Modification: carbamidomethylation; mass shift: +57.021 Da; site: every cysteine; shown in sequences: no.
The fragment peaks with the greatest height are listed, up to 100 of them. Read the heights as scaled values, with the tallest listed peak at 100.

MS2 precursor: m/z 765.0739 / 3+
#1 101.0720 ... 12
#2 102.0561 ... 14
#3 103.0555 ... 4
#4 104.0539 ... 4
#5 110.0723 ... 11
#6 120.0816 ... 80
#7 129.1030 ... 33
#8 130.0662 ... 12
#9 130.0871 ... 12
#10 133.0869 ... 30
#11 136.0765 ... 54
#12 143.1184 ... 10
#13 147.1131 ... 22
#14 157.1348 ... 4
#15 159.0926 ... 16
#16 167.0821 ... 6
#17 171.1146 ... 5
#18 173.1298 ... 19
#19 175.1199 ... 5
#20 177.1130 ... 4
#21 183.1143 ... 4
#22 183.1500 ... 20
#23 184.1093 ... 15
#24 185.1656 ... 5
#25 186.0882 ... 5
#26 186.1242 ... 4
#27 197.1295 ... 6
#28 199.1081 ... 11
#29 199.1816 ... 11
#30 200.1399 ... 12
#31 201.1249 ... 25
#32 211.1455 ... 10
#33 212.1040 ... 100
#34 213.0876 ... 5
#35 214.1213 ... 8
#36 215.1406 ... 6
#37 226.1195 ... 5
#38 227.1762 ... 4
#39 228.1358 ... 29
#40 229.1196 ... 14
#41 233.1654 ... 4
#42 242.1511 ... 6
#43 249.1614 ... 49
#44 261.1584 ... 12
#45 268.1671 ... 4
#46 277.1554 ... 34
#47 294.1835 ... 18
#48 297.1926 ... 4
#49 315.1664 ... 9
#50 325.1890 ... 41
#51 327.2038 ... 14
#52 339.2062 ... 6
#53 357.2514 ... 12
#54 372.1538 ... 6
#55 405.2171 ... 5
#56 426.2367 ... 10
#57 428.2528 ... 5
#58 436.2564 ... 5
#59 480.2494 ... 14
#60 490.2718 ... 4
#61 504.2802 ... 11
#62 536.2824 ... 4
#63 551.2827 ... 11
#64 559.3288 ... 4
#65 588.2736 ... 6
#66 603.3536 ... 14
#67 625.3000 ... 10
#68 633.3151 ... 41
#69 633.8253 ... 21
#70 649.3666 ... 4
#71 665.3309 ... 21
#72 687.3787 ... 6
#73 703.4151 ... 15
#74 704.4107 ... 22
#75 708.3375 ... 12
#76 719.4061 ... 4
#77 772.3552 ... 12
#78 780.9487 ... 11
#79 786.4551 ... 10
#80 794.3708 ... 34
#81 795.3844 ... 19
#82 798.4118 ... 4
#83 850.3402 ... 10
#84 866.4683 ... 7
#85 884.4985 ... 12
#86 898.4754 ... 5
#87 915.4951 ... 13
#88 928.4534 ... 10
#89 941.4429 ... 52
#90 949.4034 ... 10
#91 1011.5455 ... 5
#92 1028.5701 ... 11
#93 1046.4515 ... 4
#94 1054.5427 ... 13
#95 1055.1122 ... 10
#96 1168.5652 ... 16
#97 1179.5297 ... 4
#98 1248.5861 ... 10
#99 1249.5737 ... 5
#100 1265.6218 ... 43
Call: YILNVTPNLPNLFENAGEFK [near certain]
PTMs: none
Share of listed intensity explained: 72%
Bonds covered: 14 of 19
Protein: Dual specificity protein phosphatase 6 (DUSP6, Q16828)
Location: 235-254
Taxon: Homo sapiens
Residues the ladder does not order: Y1-I2, L3-N4, P7-N8, N11-L12, G17-E18
Assignments: 102.06 [imm(E)] | 120.08 [imm(F)] | 129.10 [y1-H2O+] | 130.09 [y1-NH3+] | 136.08 [imm(Y)] | 147.11 [y1+] | 171.11 [int TP-CO] | 173.13 [int VT-CO] | 183.11 [int VT-H2O] | 183.15 [int LP-CO] | 184.11 [int PN-CO] | 186.09 [int NA] | 186.12 [int NV-CO] | 199.11 [int TP] | 199.18 [int IL-CO] | 200.14 [int LN-CO] | 201.12 [int VT] | 211.15 [int LP] | 212.10 [int PN] | 214.12 [int NV] | 227.18 [int IL] | 228.14 [int LN] | 233.17 [int LF-CO] | 249.16 [a2+] | 261.16 [int LF] | 277.16 [b2+] | 294.18 [y2+] | 315.17 [int NVT] | 325.19 [int PNL] | 327.20 [int LNV] | 372.15 [int ENAG] | 405.22 [y3-H2O+] | 426.24 [int TPNL] | 428.25 [int LNVT] | 480.25 [y4+] | 504.28 [b4+] | 536.28 [int PNLPN] | 551.28 [y5+] | 603.35 [b5+] | 633.32 [y11++] | 649.37 [int PNLPNL] | 665.33 [y6+] | 687.38 [b6-NH3+] | 704.41 [b6+] | 794.37 [y7+] | 898.48 [b8-NH3+] | 915.50 [b8+] | 941.44 [y8+] | 1011.55 [b9-NH3+] | 1028.57 [b9+] | 1168.57 [y10+] | 1248.59 [y11-NH3+] | 1265.62 [y11+]

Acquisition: Origin (species): Homo sapiens. Sample conditions: material: cell line; clinical group: cervical cancer; strain: ME180C13. Enzyme used for proteolysis: trypsin. Fragmentation by HCD.